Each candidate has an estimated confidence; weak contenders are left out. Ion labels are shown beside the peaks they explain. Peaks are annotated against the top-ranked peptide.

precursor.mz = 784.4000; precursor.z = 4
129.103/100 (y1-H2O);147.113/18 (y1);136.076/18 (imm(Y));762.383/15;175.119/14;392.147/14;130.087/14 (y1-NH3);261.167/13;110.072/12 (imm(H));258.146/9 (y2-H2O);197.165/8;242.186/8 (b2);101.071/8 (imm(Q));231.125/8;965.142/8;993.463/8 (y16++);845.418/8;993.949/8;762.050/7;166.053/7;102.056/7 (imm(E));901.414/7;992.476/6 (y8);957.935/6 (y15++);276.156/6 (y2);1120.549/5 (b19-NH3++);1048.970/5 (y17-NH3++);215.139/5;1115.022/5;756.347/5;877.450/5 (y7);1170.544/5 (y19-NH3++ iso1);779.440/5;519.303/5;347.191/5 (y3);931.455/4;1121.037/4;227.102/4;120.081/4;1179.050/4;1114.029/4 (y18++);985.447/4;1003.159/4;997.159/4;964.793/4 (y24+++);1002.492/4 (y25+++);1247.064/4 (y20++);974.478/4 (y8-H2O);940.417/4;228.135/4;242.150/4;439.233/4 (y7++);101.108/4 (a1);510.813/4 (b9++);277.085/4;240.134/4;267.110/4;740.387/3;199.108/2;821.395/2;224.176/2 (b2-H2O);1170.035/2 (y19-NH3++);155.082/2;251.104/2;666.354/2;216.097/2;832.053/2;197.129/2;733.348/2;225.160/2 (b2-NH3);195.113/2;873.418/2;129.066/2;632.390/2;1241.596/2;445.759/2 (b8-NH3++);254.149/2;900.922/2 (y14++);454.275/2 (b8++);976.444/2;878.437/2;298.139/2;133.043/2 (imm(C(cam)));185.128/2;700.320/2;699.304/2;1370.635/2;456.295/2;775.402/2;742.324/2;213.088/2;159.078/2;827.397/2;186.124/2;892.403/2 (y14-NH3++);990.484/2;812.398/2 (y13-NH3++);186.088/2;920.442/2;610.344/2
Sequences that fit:
* KLTGIKHELQANC(+57.02)YEEVKDRC(+57.02)TLAEK via the M+1 peak (prob. 90%)
Monoisotopic mass: 3132.5696 Da
Matched intensity: 52%
Backbone bonds with an ion: 13 of 25
Protein match: Cofilin-1 (CFL1, P23528)
Position in protein: 127-152
Observed mass: 3133.571 Da (M+1 peak)

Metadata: The sample is from Homo sapiens. The sample was digested using trypsin. The data were collected using HCD fragmentation.